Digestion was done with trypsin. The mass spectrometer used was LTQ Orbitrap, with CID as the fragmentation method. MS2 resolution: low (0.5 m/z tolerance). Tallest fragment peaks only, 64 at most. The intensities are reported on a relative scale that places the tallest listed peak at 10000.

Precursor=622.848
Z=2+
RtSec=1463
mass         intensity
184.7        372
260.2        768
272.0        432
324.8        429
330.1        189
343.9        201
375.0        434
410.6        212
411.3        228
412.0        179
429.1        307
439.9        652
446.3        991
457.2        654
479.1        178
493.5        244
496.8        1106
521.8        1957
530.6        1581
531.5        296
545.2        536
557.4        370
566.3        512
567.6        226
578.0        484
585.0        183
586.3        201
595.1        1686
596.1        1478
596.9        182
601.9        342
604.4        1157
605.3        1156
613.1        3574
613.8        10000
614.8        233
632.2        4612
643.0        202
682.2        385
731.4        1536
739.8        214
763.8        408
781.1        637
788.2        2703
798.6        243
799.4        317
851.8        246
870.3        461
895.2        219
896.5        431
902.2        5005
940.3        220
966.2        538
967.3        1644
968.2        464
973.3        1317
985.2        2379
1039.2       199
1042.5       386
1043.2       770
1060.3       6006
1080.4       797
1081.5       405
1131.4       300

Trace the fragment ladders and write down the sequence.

The precursor m/z of 622.848 at charge 2+ translates to a neutral mass of 1243.681 Da.

Starting from water plus a proton (19.018), the y series reads from the C-terminus:
y2 260.2: +241.2 = a gap (could be K/Q + L/I, in either order)
y3 375.0: +114.8 = D
y4 446.3: +71.3 = A
y5 545.2: +98.9 = V
y6 632.2: +87.0 = S
y7 731.4: +99.2 = V
y8 788.2: +56.8 = G
y9 902.2: +114.0 = N
y10 973.3: +71.1 = A
y11 1060.3: +87.0 = S
y12 1131.4: +71.1 = A
Interval from the last y ion to the full peptide (MH+): 113.3 = L/I

Here is the b series, read from the N-terminus and starting from a proton (1.007):
b? 272.0: +271.0 = a gap (could be D + R, in either order)
b? 457.2: +185.2 = a gap (could be A + N, or G + K/Q, in either order)
b? 613.1: +155.9 = a gap (could be R, or G + V, in either order)
b? 799.4: +186.3 = a gap (could be W, or A + D, or E + G, or S + V, in either order)
b? 870.3: +70.9 = A
b? 985.2: +114.9 = D
(MH+ - H2O) less the final b ion: 241.5 = a gap (could be K/Q + L/I, in either order)

Combined: LASANGVSVAD[gap 241.2]. These steps give only the mass of each gap. Leu and Ile weigh the same, so both are written L.

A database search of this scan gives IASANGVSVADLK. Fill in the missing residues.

LK weighs 241.179, for the gap of 241.2.
Whole peptide: calculated 1243.677 Da, measured 1243.681.

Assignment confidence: firm, 99%
Peak annotations: 260.2 [y2], 375.0 [y3], 446.3 [y4], 545.2 [y5], 632.2 [y6], 731.4 [y7], 788.2 [y8], 902.2 [y9], 973.3 [y10], 1060.3 [y11], 530.6 [y11++], 1131.4 [y12], 566.3 [y12++], 272.0 [b3], 457.2 [b5], 613.1 [b7], 799.4 [b9], 870.3 [b10], 985.2 [b11], 1042.5 [y11-H2O], 521.8 [y11-H2O++], 595.1 [b7-H2O], 682.2 [b8-H2O], 967.3 [b11-H2O], 1080.4 [b12-H2O], 613.8 [p-H2O++]